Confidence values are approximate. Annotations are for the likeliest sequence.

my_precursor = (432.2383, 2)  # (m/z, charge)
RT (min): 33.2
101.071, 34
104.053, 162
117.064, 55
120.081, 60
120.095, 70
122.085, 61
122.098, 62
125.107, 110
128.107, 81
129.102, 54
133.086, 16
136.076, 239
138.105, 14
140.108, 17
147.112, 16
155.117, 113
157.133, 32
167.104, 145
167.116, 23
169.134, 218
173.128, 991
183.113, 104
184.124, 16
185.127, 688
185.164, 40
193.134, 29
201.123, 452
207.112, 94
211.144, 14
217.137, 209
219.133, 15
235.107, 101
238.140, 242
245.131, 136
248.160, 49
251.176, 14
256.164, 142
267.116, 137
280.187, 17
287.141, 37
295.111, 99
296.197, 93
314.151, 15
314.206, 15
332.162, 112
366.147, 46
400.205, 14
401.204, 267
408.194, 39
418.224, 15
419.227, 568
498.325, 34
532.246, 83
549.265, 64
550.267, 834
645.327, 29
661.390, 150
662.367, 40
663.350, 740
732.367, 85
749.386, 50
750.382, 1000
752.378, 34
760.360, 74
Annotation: y1 = 185.127, y2 = 256.164, y3 = 419.227, y4 = 550.267, y5 = 663.350, y6 = 750.382, b2 = 201.123, b3 = 314.206, y1-H2O = 167.116, y6-H2O = 732.367, b2-H2O = 183.113, b3-H2O = 296.197, a2 = 173.128, int YA-CO = 207.112, int LM-CO = 217.137, int YA = 235.107, int LM = 245.131, int MY-CO = 267.116, int MY = 295.111, int SLM-H2O = 314.151, int SLM = 332.162, int MYA = 366.147, int LMY = 408.194, immonium M = 104.053, immonium Y = 136.076
Likeliest peptide: LSLMYAR(+10) [confident, 99%]
Modified residues: a heavy SILAC label on R7; Formula: C32[13C]6H64N6[15N]4O10S; Monoisotopic mass: 862.4610 Da; Matched intensity: 74%; Protein's organism: Homo sapiens; Observed mass: 862.462 Da

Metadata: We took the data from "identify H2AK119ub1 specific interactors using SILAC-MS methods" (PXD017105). The specimen is from Homo sapiens. The sample: strain: HEK293T; material: nuclear extract pull-down; extract: mononucleosome pull-down, in-gel digest; bait: H2AK119ub1 mononucleosome and unmodified H2A mononucleosome mixed. Protease: trypsin. Instrument: Q Exactive (fragmentation by HCD).